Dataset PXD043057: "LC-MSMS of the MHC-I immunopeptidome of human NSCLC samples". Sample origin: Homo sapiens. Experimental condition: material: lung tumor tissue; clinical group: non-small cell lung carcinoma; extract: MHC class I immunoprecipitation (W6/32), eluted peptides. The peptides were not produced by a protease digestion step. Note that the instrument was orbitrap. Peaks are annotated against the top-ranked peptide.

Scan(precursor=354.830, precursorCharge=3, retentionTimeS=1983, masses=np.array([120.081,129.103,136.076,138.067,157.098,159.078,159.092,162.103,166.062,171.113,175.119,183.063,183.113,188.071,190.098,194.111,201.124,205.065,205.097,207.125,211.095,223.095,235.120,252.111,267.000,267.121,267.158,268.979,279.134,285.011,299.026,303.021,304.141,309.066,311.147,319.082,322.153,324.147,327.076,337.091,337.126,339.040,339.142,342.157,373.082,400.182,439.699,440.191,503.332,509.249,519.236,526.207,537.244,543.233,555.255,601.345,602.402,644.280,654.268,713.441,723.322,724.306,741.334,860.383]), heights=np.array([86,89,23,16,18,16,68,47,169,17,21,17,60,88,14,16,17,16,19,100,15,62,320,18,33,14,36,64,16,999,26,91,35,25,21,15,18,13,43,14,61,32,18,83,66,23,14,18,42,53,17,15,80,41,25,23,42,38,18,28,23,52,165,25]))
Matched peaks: {"205.097": "y1", "342.157": "y2", "543.233": "y4", "644.280": "y5", "741.334": "y6", "439.699": "y7^2+", "322.153": "b3", "324.147": "y2-18", "526.207": "y4-17", "723.322": "y6-18", "724.306": "y6-17", "860.383": "y7-18", "157.098": "a2", "159.092": "immonium W"}
Likeliest peptide: SPHPTSNHW
Chance of being right: 0.99
Modified residues: none; Share of listed intensity explained: 16%; Bond coverage: 6 of 8; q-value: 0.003; Protein match: Ubiquitin carboxyl-terminal hydrolase 30 (USP30, Q70CQ3); Location: 210-218; Taxon: Homo sapiens; Measured neutral mass: 1061.468 Da